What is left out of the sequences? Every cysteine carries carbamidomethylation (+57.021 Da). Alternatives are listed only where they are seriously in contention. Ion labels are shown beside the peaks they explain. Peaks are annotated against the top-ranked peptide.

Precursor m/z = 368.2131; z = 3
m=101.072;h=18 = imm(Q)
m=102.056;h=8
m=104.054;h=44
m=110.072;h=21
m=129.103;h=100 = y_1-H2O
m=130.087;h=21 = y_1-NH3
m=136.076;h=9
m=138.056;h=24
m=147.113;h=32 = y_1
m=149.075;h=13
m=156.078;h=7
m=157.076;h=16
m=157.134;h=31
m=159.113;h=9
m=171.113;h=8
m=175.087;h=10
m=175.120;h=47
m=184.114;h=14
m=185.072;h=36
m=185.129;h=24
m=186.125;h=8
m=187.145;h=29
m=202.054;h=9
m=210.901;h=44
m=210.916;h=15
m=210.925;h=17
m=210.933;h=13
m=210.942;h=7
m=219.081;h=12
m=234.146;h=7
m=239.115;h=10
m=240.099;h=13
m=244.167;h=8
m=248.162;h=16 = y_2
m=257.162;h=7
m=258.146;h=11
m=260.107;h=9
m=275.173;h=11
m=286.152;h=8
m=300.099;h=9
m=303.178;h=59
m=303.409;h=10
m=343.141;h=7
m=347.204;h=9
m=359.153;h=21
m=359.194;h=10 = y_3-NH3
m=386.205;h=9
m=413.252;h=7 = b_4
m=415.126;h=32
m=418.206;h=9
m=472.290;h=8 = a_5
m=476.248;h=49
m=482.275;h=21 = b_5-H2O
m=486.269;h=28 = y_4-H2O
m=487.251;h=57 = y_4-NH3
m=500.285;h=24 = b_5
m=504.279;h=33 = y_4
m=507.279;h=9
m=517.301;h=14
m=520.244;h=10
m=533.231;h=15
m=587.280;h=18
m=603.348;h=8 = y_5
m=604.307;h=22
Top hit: KVGQSVQQTK (confidence 99%)
Formula: C46H83N15O16 | Theoretical neutral mass: 1101.6142 Da | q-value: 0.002

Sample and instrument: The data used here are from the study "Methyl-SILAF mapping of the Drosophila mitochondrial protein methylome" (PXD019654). Taxonomy: Drosophila melanogaster. Digestion protease: trypsin. Fragmented by HCD.